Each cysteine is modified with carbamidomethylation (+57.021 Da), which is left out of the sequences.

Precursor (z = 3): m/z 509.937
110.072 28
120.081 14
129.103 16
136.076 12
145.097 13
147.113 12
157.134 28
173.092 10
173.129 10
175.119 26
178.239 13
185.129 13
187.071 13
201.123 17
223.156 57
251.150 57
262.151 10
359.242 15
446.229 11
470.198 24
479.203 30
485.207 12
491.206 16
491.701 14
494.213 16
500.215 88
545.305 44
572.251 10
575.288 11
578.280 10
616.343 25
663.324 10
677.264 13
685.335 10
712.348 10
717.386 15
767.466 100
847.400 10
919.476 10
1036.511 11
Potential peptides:
- ALVAHTSMTAGEIAR	0.99
Modifications: none
Molecular formula: C64H110N20O21S
Theoretical neutral mass: 1526.7875 Da
Bond coverage: 7 of 14
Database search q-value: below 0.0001
Protein match: ATP-dependent protease subunit HslV (hslV, Q2RJP6)
Protein positions: 138-152
Precursor neutral mass: 1526.789 Da
Marked peaks: 110.072 -> Imm-H, 157.134 -> a2, 175.119 -> y1, 185.129 -> b2, 359.242 -> y3, 545.305 -> y5, 578.280 -> y11-H2O++, 616.343 -> y6, 717.386 -> y7, 1036.511 -> y10

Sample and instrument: The sample comes from Moorella thermoacetica ATCC 39073. Experimental condition: strain: ATCC 39073. Proteolytic enzyme: trypsin. Spectra were acquired by HCD fragmentation; the instrument was Orbitrap Fusion Lumos.